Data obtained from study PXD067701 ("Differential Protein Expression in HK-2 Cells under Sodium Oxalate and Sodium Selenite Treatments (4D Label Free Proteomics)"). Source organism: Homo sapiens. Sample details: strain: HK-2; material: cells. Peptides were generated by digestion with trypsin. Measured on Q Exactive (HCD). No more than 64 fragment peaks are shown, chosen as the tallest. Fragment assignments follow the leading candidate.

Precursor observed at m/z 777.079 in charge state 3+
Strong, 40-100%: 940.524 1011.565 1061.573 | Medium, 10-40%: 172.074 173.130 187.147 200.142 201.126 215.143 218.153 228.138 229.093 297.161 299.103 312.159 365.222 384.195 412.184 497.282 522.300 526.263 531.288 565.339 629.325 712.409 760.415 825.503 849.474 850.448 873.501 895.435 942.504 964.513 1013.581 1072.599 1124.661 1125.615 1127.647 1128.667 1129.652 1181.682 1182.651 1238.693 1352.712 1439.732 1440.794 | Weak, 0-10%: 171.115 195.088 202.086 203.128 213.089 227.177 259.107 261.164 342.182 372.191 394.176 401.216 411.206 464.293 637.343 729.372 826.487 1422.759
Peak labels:
522.300,y4
637.343,y5 +D
849.474,y7 +LV
964.513,y8 +D
1061.573,y9 +P
531.288,y9(2+)
312.159,b3-NH3
526.263,b6-H2O
187.147,a2
Possible peptides:
1. TINSAGLGPSPC[Carbamidomethyl]LPDLVDFVTR	60%